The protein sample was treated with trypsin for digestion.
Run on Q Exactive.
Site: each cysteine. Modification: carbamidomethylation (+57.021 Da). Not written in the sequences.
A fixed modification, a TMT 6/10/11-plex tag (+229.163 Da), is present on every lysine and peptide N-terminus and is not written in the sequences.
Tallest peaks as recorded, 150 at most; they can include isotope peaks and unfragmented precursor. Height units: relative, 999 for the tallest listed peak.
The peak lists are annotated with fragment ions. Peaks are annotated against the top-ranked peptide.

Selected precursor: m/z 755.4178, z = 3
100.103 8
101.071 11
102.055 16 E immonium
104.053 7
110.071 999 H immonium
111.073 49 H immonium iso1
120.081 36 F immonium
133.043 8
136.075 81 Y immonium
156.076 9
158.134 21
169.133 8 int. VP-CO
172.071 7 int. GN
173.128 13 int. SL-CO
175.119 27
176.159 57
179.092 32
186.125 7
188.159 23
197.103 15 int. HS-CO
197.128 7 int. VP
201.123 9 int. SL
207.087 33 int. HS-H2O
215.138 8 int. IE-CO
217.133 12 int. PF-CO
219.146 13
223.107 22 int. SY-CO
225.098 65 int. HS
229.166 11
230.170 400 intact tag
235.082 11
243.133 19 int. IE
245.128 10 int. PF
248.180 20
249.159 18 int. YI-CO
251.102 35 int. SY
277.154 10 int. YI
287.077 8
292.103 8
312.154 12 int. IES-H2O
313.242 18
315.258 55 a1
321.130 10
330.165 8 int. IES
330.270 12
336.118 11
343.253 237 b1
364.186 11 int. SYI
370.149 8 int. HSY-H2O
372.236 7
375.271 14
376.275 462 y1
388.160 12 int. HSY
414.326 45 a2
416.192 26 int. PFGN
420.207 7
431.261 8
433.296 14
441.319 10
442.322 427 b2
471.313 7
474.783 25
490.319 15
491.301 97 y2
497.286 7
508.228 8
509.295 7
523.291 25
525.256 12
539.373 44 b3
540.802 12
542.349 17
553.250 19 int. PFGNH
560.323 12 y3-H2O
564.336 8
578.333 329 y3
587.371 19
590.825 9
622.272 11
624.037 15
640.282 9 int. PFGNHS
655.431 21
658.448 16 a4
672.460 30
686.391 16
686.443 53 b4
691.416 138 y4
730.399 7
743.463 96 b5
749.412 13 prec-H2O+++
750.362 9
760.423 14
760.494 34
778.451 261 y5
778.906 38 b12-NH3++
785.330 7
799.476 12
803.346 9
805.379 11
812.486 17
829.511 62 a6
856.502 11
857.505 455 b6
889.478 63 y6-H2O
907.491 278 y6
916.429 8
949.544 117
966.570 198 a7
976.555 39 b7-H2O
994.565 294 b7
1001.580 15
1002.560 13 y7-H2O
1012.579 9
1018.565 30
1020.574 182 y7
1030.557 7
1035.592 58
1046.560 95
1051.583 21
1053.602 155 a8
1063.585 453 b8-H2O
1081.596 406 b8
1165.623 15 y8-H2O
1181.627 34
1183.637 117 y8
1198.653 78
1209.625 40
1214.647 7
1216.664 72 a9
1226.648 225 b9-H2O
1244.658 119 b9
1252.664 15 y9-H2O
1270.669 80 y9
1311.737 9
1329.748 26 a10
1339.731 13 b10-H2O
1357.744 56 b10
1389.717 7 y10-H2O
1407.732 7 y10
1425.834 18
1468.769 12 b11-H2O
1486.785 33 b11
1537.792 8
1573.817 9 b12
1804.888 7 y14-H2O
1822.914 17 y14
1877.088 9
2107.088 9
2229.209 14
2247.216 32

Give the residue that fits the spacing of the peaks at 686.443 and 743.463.
The interval measures 57.020 and matches glycine (G), residue mass 57.021.

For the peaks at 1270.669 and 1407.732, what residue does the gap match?
The separation is 137.063, consistent with histidine (H) at residue mass 137.059.

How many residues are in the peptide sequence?
The peptide has 16 residues.

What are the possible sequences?
1. LVPFGNHSYIESLSDK, high, 99%

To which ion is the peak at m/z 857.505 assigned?
The peak at m/z 857.505 is assigned to b6, which represents the first 6 residues (LVPFGN), charge 1+.

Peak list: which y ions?
y1, y2, y3, y4, y5, y6, y7, y8, y9, y10 and y14.

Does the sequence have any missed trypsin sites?
The peptide contains none.

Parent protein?
Beclin-1 (NEMVEDRAFT_v1g100769, A7S1D8), residues 319 to 334.